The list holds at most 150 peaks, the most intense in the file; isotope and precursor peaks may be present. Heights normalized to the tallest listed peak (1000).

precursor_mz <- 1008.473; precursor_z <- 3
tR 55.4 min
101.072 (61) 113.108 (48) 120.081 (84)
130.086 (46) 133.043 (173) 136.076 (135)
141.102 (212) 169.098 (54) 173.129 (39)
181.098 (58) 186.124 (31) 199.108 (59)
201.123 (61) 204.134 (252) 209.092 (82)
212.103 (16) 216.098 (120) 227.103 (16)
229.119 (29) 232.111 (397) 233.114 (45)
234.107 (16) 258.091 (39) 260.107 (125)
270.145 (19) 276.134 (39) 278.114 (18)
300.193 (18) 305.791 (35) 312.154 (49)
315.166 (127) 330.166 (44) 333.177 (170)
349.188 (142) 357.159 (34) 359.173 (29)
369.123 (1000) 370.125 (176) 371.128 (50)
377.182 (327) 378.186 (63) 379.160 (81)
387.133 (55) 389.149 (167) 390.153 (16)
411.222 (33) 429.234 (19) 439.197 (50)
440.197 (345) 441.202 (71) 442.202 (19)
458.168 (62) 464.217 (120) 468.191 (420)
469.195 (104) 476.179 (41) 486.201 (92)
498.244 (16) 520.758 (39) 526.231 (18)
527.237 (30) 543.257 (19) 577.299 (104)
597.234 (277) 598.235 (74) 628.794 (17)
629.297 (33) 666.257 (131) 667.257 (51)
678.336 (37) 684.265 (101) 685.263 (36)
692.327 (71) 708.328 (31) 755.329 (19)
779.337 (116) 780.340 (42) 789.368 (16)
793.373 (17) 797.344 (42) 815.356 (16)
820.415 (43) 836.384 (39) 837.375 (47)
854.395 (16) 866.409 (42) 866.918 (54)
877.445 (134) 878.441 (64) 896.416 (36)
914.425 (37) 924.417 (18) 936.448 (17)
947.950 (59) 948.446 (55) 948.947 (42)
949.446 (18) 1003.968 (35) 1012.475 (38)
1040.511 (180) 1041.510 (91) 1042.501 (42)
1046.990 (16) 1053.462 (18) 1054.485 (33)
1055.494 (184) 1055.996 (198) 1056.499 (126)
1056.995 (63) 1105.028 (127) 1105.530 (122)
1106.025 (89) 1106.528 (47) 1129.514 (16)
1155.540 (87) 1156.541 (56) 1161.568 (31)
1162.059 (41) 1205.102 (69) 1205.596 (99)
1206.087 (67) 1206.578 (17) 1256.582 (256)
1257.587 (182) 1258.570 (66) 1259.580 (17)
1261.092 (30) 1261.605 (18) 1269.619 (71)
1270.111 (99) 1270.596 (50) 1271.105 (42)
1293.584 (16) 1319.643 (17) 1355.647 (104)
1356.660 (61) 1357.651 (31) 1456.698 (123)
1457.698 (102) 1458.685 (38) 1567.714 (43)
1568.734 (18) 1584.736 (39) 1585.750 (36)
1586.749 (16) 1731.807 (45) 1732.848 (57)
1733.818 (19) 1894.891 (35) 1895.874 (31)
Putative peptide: EPC[Carbamidomethyl]VESLVSQYFQTVTDYGKDLMEK[Carbamidomethyl] (confidence 0.50) or EPC[Carbamidomethyl]VESLVSQYFQTVTDYGKDLME[Carbamidomethyl]K (confidence 0.25) or none of these (confidence 0.25)
Peaks accounted for (first sequence): b3-18 (369.12); b4-18 (468.19); int. C[Carbamidomethyl]V-28 (232.11); int. FQT (377.18); b5-18 (597.23); y10 (1256.58); y1 (204.13); y17(2+) isotope (1056.00); y17(2+) (1055.49); y10 isotope (1257.59); y8 (1040.51); b3-18 isotope (370.13); C(cam) immonium (133.04); y2 (333.18); int. C[Carbamidomethyl]VE (389.15); int. YGK (349.19); Y immonium (136.08); y7 (877.45); y18(2+) (1105.03); y2-18 (315.17); y17(2+) 2nd isotope (1056.50); int. C[Carbamidomethyl]V (260.11); y12 (1456.70); y18(2+) isotope (1105.53); int. SQ (216.10); y3 (464.22); y4 (577.30); y11 (1355.65); b4-18 isotope (469.20); y12 isotope (1457.70); b6-18 (684.27); y21(2+) isotope (1270.11); b4 (486.20); y8 isotope (1041.51); y18(2+) 2nd isotope (1106.03); y9 (1155.54); F immonium (120.08); b2-18 (209.09); int. SQY (379.16); b5-18 isotope (598.24); y5 (692.33); y21(2+) (1269.62); y7 isotope (878.44); int. FQT isotope (378.19); y17(2+) 3rd isotope (1057.00); Q immonium (101.07); int. SL (201.12); y11 isotope (1356.66); y15(2+) (947.95); a2 (199.11); y9 isotope (1156.54); b3 (387.13); y15(2+) isotope (948.45); y14(2+) isotope (866.92); int. QYF (439.20); b3-18 2nd isotope (371.13); int. ESL-18 (312.15); y18(2+) 3rd isotope (1106.53); int. C[Carbamidomethyl]V-28 isotope (233.11); y14 (1731.81); int. ESL (330.17); y6 (820.42); b13 (1567.71); y15(2+) 2nd isotope (948.95); b7-18 (797.34); y14(2+) (866.41); int. C[Carbamidomethyl]VES (476.18); int. PC[Carbamidomethyl] (258.09); y8(2+) (520.76); int. FQ (276.13); int. SL-28 (173.13); b8 (914.43); y11(2+) (678.34); b8-18 (896.42); b6-18 isotope (685.26); y15 (1894.89); int. PC[Carbamidomethyl]V (357.16); y1-18 (186.12); y19(2+) (1161.57); y11 2nd isotope (1357.65); y21-17(2+) (1261.09); int. VE (229.12); int. FQT-18 (359.17); int. VESL (429.23); int. SLV (300.19); int. SQYF (526.23); y15(2+) 3rd isotope (949.45); y10(2+) (628.79); b2 (227.10); b10 (1129.51); y17-17(2+) (1046.99); int. C[Carbamidomethyl]VE isotope (390.15); b7 (815.36)

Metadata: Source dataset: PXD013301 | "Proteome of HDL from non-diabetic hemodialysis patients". Sample organism: Homo sapiens. Sample conditions: material: HDL from plasma; clinical group: healthy control (potential kidney donor). Protein cleavage by trypsin. Source instrument: Q Exactive.